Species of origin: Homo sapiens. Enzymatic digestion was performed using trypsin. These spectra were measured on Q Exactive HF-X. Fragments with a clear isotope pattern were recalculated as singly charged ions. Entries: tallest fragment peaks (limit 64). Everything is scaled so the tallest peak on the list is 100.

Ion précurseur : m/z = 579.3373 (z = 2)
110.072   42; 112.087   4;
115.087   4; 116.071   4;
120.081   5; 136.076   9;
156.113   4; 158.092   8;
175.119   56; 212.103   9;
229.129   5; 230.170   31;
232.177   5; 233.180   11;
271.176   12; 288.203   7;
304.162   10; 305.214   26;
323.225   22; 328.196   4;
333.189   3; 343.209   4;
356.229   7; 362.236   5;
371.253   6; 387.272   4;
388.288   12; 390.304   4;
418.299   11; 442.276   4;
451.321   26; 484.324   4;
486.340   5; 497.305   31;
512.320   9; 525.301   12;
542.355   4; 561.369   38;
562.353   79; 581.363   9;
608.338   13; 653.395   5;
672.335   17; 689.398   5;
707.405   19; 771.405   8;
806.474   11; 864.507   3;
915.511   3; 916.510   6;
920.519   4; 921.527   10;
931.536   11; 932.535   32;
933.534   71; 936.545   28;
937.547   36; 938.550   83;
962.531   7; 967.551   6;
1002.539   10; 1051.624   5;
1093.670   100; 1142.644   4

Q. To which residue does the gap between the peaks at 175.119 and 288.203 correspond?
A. The distance between the peaks is 113.084, which fits the residue mass of leucine or isoleucine (L/I), 113.084.

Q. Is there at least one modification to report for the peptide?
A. Yes. To report: a TMTpro tag on the N-terminus and oxidation on M3.

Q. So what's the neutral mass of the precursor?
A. Computed: 1156.660 Da. Method: (m/z − 1.00728) × 2.

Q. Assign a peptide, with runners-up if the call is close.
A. [TMTpro]-GYM[Oxidation]VVLR, 99%

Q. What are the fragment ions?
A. 175.12 y1; 288.20 y2; 387.27 y3; 486.34 y4; 362.24 b1; 525.30 b2; 672.34 b3; 771.41 b4; 158.09 y1-NH3; 271.18 y2-NH3; 608.34 b3-CH4SO; 707.41 b4-CH4SO; 806.47 b5-CH4SO; 497.31 a2; 112.09 immonium R-NH3; 136.08 immonium Y; 305.21 intact tag

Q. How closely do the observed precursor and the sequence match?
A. By calculation the m/z is 579.3372, which means an error of +0.1 ppm.

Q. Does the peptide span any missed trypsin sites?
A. No missed sites.